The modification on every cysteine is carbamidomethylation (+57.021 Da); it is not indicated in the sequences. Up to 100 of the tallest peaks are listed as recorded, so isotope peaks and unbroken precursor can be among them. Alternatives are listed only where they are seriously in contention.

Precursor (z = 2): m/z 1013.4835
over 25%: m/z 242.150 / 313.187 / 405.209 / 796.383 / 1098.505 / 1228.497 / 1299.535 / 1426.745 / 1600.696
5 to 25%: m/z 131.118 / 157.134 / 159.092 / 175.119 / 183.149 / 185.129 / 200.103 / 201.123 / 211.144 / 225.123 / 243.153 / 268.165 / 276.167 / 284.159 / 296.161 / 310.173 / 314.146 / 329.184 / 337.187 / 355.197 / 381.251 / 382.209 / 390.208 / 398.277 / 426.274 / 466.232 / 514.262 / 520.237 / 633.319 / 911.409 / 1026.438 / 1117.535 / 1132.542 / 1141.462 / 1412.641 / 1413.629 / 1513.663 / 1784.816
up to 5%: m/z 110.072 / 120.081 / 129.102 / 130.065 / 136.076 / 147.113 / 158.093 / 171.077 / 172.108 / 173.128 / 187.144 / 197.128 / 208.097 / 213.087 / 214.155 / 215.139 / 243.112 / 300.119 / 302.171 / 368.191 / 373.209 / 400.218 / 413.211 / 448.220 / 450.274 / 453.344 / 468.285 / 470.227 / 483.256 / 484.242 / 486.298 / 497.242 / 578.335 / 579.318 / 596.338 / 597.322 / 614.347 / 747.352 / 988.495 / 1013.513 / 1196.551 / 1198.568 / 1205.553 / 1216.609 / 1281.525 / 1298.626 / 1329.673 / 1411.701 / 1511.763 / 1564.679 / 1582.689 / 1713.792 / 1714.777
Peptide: LQAISTLASDDDYLDETR, near certain, 99%
Mods: none
Formula: C85H136N22O35
Calculated monoisotopic mass: 2024.9538 Da
Bond coverage: 16 of 17
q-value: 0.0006
Protein match: Serine/threonine-protein kinase TOR (LOC118271657, A0A2H1WT43)
Species: Spodoptera frugiperda
Observed mass: 2024.952 Da
Fragment assignments: 175.12 (y1) | 276.17 (y2) | 405.21 (y3) | 520.24 (y4) | 633.32 (y5) | 796.38 (y6) | 911.41 (y7) | 1026.44 (y8) | 1141.46 (y9) | 1228.50 (y10) | 1299.54 (y11) | 1513.66 (y13) | 1600.70 (y14) | 1713.79 (y15) | 1784.82 (y16) | 242.15 (b2) | 313.19 (b3) | 426.27 (b4) | 614.35 (b6) | 158.09 (y1-NH3) | 1281.53 (y11-H2O) | 1582.69 (y14-H2O) | 225.12 (b2-NH3) | 296.16 (b3-NH3) | 596.34 (b6-H2O) | 597.32 (b6-NH3) | 214.16 (a2) | 398.28 (a4) | 157.13 (AI-CO internal) | 172.11 (QA-CO internal) | 173.13 (IS-CO internal) | 185.13 (AI internal) | 187.14 (TL-CO internal) | 197.13 (TL-H2O internal) | 200.10 (QA internal) | 201.12 (IS internal) | 215.14 (TL internal) | 284.16 (IST-H2O internal) | 302.17 (IST internal) | 373.21 (AIST internal) | 400.22 (QAIS internal) | 136.08 (imm Y) | 243.15 (b2 isotope)

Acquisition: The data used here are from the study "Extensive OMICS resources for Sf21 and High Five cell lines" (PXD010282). Organisms in this study: Spodoptera frugiperda and Trichoplusia ni. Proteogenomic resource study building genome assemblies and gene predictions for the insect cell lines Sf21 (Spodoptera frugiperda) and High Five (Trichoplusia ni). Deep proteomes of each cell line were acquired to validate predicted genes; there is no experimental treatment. Experimental condition: strain: Sf21; material: cells; extract: tryptic peptides, high pH reversed-phase prefractionated; method: MaxQuant Andromeda peak list, HCD FTMS. Digestion protease: trypsin. The software merged each recognised isotope cluster into one peak at charge 1.